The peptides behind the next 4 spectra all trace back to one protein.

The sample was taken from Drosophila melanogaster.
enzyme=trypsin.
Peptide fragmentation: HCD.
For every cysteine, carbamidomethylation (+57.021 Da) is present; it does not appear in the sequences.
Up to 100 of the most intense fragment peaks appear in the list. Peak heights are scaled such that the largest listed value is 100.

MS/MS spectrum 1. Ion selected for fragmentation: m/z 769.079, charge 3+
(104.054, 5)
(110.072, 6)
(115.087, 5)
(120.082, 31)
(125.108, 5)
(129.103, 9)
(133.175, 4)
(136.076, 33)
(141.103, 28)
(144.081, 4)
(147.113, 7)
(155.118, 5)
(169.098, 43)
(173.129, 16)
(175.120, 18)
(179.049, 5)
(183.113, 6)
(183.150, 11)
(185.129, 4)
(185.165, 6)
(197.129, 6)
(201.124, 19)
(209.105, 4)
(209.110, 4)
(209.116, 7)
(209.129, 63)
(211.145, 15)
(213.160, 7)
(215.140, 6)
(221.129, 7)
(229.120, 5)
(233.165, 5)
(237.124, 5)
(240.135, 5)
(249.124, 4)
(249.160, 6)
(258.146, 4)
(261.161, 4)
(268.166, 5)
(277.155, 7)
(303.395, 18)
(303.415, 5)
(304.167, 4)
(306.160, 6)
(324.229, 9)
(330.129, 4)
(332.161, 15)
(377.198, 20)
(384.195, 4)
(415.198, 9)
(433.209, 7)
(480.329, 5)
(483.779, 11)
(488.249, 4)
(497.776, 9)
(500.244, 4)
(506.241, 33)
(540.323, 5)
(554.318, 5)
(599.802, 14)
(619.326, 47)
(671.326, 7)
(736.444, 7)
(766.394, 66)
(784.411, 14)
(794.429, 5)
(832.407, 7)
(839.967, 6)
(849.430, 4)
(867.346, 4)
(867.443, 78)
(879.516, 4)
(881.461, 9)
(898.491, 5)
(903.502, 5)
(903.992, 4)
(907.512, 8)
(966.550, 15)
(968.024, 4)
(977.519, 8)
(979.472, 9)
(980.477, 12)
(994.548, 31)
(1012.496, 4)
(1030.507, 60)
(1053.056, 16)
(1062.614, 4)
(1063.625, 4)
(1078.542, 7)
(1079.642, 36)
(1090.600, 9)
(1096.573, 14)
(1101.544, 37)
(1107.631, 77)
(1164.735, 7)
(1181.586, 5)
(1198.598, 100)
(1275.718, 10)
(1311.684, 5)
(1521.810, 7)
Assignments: 104.054 (Imm-M), 120.082 (Imm-F), 136.076 (Imm-Y), 141.103 (PA-CO internal), 169.098 (PA internal), 173.129 (a2), 175.120 (y1), 183.113 (b2-H2O), 183.150 (PL-CO internal), 201.124 (b2), 211.145 (PL internal), 221.129 (TF-CO internal), 233.165 (FL-CO internal), 240.135 (b3-H2O), 249.124 (TF internal), 258.146 (b3), 261.161 (FL internal), 306.160 (y2), 324.229 (PLL internal), 332.161 (PAY internal), 377.198 (y3), 384.195 (b7-NH3(2+)), 433.209 (PAYT internal), 480.329 (RPLL internal), 497.776 (b9(2+)), 500.244 (b5), 506.241 (y4), 554.318 (b10(2+)), 599.802 (y10(2+)), 619.326 (y5), 766.394 (y6), 784.411 (b7), 849.430 (y7-H2O), 867.443 (y7), 881.461 (b8), 966.550 (a9), 977.519 (b9-NH3), 994.548 (b9), 1012.496 (y8-H2O), 1030.507 (y8), 1053.056 (y18(2+)), 1079.642 (a10), 1090.600 (b10-NH3), 1096.573 (y19(2+)), 1101.544 (y9), 1107.631 (b10), 1198.598 (y10), 1275.718 (b12), 1311.684 (y11), 1521.810 (y13)
ID: LSGNQQRPLLPAYTFLEAMR 99%

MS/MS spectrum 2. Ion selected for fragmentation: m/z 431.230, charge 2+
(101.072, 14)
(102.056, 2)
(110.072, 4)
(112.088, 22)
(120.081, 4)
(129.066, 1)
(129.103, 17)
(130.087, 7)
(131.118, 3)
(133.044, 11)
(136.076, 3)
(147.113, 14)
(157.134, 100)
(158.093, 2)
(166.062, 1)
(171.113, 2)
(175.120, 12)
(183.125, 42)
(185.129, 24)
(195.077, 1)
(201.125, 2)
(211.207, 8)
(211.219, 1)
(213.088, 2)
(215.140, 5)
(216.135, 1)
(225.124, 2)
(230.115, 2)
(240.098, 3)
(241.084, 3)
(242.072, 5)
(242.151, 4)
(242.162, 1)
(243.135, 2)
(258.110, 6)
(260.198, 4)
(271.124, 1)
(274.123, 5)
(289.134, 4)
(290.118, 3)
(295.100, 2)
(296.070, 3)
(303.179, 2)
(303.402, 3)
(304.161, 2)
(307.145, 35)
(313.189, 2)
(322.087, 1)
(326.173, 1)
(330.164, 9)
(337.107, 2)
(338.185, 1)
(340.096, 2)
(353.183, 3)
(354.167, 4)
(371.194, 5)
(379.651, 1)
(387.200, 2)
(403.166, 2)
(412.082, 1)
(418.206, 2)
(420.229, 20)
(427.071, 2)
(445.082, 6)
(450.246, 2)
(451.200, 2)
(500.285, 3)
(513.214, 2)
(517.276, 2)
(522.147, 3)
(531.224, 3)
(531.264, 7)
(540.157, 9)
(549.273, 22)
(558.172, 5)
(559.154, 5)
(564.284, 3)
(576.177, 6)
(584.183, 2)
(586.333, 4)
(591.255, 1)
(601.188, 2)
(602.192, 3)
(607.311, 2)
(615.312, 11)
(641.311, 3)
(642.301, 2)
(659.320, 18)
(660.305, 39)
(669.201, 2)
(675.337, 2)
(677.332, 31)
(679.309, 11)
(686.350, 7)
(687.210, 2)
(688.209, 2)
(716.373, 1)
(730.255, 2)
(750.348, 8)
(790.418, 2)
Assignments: 101.072 (Imm-Q), 102.056 (Imm-E), 129.103 (y1-H2O), 130.087 (y1-NH3), 133.044 (Imm-C(cam)), 147.113 (y1), 157.134 (a2), 185.129 (b2), 215.140 (EL-CO internal), 225.124 (EL-H2O internal), 230.115 (QE-CO internal), 240.098 (QE-H2O internal), 242.151 (LQ internal), 243.135 (EL internal), 258.110 (QE internal), 274.123 (LC internal), 289.134 (y2-H2O), 290.118 (y2-NH3), 307.145 (y2), 313.189 (b3), 330.164 (y5-H2O(2+)), 353.183 (LQE-H2O internal), 371.194 (LQE internal), 387.200 (y6-NH3(2+)), 403.166 (ELC internal), 420.229 (y3), 531.224 (QELC internal), 531.264 (y4-H2O), 549.273 (y4), 659.320 (y5-H2O), 660.305 (y5-NH3), 677.332 (y5), 790.418 (y6)
ID: ALQELCK 99%
Likely interfering peptide: LADLM[Oxidation]ER/2 at m/z 432.22, with 175.120 (y1), 304.161 (y2), 451.200 (y3), 564.284 (y4), 679.309 (y5), 750.348 (y6)

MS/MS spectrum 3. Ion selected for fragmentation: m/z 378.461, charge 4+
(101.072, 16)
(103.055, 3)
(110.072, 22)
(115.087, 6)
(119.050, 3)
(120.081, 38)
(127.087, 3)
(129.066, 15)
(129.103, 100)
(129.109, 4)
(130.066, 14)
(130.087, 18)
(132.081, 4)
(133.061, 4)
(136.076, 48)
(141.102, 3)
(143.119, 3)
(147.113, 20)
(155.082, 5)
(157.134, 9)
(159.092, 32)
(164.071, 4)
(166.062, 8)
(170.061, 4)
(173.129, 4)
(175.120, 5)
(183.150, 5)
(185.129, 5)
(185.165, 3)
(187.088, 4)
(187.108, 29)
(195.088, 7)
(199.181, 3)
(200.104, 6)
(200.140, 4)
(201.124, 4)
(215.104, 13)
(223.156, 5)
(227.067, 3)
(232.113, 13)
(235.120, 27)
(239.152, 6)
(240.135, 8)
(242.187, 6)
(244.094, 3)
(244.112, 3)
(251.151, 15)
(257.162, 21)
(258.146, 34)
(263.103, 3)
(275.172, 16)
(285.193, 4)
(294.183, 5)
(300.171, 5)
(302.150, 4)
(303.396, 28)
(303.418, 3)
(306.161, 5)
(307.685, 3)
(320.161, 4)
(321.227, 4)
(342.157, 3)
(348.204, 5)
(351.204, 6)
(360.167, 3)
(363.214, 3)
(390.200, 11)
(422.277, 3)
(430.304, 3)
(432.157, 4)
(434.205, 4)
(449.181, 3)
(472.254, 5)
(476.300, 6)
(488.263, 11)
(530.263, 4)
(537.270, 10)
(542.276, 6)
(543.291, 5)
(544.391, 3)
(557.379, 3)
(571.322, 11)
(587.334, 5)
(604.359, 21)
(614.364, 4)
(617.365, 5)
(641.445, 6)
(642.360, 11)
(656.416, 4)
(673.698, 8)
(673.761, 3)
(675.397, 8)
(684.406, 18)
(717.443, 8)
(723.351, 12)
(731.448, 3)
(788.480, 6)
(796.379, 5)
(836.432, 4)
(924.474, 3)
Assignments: 101.072 (a2), 110.072 (Imm-H), 120.081 (Imm-F), 129.066 (b2), 129.103 (y1-H2O), 130.087 (y1-NH3), 147.113 (y1), 159.092 (Imm-W), 187.088 (y3-NH3(2+)), 200.104 (b3), 257.162 (y2-H2O), 258.146 (y2-NH3), 275.172 (y2), 348.204 (PHI internal), 363.214 (KPH internal), 390.200 (y3), 449.181 (WFD internal), 476.300 (LKPH internal), 537.270 (y4), 675.397 (b7), 723.351 (y5), 788.480 (b8), 796.379 (PHIWFD internal), 836.432 (y6)
ID: AGALKPHIWFDQK 99%

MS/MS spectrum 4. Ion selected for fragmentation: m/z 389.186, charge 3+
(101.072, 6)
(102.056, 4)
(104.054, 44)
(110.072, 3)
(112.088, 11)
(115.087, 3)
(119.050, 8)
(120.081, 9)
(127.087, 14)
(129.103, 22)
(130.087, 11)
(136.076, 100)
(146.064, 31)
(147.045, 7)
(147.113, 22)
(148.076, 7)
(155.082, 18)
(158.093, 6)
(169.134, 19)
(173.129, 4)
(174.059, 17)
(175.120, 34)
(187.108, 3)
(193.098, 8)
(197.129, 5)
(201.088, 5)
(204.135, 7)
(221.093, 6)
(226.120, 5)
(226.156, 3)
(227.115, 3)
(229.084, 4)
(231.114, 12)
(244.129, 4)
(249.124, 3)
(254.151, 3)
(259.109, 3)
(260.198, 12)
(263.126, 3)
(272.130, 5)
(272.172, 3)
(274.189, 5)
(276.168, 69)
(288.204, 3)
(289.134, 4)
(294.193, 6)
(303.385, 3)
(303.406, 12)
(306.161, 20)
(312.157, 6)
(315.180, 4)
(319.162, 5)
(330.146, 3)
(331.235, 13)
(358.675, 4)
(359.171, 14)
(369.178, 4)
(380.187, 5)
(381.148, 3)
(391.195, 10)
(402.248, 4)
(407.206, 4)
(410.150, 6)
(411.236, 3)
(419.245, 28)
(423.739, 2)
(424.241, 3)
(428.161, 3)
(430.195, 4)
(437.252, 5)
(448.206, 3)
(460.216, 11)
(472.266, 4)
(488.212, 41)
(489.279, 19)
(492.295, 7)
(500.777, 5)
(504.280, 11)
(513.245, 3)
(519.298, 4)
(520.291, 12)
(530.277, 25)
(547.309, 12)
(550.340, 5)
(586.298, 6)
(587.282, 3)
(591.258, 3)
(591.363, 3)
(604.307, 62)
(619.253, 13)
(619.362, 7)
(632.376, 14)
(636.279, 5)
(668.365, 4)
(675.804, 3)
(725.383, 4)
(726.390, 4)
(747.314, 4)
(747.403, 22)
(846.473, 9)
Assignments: 101.072 (Imm-Q), 102.056 (Imm-E), 104.054 (Imm-M), 112.088 (Imm-R-NH3), 158.093 (y1-NH3), 175.120 (y1), 227.115 (b2-NH3), 289.134 (y2-NH3), 306.161 (y2), 359.171 (b3), 419.245 (y3), 460.216 (a4), 488.212 (b4), 530.277 (y4-NH3), 547.309 (y4), 591.258 (a5), 619.253 (b5), 747.314 (b6)
ID: SRDEMQLMR 90%
Likely interfering peptide: YGPVDKLDTR/3 at m/z 388.54, with 221.093 (b2), 276.168 (y2), 391.195 (y3), 504.280 (y4), 632.376 (y5), 747.403 (y6), 846.473 (y7)

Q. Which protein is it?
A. GH19483p (Dmel\CG9581, Q9W5W7).

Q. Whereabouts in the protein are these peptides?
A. AGALKPHIWFDQK (221-233), LSGNQQRPLLPAYTFLEAMR (247-266), SRDEMQLMR (270-278), ALQELCK (525-531).

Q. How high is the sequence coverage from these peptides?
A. The sequence coverage is 49 of 545 residues, equal to 9%.